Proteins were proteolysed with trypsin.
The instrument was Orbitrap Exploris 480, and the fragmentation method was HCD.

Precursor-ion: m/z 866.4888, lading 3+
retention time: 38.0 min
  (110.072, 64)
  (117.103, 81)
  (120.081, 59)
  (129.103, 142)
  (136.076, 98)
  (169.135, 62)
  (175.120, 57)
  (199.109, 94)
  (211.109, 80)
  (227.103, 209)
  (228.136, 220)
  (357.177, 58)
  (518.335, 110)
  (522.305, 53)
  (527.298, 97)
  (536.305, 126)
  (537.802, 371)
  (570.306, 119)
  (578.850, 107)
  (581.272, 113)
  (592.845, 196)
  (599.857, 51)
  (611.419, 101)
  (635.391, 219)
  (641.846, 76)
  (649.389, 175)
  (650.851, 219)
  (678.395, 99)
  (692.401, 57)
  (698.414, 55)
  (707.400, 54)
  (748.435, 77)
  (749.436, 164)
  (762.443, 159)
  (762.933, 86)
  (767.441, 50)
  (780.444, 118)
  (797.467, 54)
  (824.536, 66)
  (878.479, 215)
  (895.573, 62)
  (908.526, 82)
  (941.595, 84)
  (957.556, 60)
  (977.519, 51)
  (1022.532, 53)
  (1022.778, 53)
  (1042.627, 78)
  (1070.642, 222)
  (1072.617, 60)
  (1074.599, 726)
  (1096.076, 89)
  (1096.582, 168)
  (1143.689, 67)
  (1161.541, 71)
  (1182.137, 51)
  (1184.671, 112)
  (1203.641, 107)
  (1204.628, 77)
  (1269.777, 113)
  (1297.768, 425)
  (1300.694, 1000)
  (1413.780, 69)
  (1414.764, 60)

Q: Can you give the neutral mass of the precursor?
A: 2596.445 Da; that is (m/z − 1.00728) times 3.

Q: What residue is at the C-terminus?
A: Arginine, i.e. R.

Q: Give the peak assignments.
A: 175.120 y1, 678.395 y5, 749.436 y6, 878.479 y7, 1074.599 y9, 537.802 y9(2+), 1203.641 y10, 1300.694 y11, 650.851 y11(2+), 1413.780 y12, 707.400 y12(2+), 228.136 b2, 357.177 b3, 570.306 b5, 780.444 b7, 908.526 b8, 536.305 b9(2+), 1184.671 b10, 592.845 b10(2+), 1297.768 b11, 649.389 b11(2+), 762.443 b13(2+), 641.846 y11-H2O(2+), 957.556 y16-NH3(2+), 211.109 b2-NH3, 527.298 b9-H2O(2+), 1269.777 a11, 199.109 int(PE-CO), 227.103 int(PE), 518.335 int(IKYL), 136.076 Y immonium

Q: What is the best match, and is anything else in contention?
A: VQEGRPIKYLLPEPVEAYILNR (confidence 99%)